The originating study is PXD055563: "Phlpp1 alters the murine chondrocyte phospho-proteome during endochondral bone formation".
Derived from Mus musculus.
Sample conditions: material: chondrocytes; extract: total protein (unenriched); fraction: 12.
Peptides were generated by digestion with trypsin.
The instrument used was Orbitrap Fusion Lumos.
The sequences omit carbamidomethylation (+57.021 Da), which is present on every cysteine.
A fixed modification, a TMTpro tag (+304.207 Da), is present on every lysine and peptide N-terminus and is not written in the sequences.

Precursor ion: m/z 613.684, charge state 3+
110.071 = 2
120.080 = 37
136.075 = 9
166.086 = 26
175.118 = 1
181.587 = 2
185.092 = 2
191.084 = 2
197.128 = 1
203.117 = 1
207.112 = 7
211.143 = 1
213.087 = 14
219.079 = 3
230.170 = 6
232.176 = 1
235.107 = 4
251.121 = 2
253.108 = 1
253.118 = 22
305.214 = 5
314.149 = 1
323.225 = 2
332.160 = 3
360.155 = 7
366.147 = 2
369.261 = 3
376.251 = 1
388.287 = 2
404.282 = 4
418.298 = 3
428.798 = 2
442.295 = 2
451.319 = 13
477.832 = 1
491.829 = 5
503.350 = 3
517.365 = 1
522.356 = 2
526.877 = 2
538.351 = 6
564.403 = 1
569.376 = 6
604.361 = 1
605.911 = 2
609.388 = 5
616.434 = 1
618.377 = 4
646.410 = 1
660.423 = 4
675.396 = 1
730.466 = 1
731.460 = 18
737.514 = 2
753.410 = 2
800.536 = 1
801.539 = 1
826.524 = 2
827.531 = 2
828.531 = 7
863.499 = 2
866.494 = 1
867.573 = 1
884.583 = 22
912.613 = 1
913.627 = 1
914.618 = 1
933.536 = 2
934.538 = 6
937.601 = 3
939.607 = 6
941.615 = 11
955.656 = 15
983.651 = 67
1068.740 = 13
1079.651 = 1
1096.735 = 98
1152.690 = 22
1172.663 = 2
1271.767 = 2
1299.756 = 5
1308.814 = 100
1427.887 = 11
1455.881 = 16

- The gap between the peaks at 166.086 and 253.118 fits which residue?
  Difference 87.032, in line with serine (S) (residue mass 87.032).

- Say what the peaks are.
  166.086: y(1) | 253.118: y(2) | 737.514: b(1) | 369.261: b(1)²⁺ | 884.583: b(2) | 983.651: b(3) | 1096.735: b(4) | 1308.814: b(6) | 1455.881: b(7) | 235.107: y(2)-H2O | 366.147: y(3)-H2O | 955.656: a(3) | 1068.740: a(4) | 1427.887: a(7) | 185.092: int(PD-CO) | 191.084: int(MS-CO) | 211.143: int(IP) | 213.087: int(PD) | 219.079: int(MS) | 360.155: int(PDF) | 120.080: immonium F | 305.214: cleaved tag

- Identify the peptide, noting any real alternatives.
  * KFVIPDFMSF, confident

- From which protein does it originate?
  Glutaminase kidney isoform, mitochondrial (Gls, D3Z7P3), residues 223 to 232.